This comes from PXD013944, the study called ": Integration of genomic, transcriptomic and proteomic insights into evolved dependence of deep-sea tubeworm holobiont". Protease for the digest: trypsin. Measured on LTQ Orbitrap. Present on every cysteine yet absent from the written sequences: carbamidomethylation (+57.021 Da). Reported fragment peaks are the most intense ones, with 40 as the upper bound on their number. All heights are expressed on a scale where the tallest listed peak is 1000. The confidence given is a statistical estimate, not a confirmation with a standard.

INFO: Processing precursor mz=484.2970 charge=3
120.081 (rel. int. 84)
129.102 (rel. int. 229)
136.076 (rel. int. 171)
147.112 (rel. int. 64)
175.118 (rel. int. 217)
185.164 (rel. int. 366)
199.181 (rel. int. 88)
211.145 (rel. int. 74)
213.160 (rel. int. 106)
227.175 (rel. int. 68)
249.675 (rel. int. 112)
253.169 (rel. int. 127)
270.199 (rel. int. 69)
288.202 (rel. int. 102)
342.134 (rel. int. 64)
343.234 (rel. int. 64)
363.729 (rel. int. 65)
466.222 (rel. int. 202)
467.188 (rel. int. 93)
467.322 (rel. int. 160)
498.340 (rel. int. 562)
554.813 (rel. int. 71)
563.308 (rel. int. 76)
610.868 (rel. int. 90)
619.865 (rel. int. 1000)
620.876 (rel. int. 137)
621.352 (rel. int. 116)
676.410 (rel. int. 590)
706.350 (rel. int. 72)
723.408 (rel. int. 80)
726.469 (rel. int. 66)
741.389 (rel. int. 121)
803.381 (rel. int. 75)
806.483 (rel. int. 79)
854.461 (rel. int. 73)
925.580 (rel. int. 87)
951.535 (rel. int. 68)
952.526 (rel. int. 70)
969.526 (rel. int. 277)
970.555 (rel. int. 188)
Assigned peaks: [(175.118, "y1"), (185.164, "a2"), (199.181, "internal LL-CO"), (211.145, "internal PL"), (213.160, "b2"), (227.175, "internal LL"), (249.675, "y4++"), (288.202, "y2"), (498.340, "y4"), (554.813, "y10-NH3++"), (610.868, "y11-H2O++"), (619.865, "y11++"), (676.410, "y12++"), (806.483, "b8-H2O"), (854.461, "y8-H2O"), (951.535, "y9-H2O"), (952.526, "y9-NH3"), (969.526, "y9")]
Candidate sequences:
  VLLRPSGTEPLIR: 99%
Precursor mass error: +1.7 ppm
Share of listed intensity explained: 62%
Backbone bonds with an ion: 6 of 12
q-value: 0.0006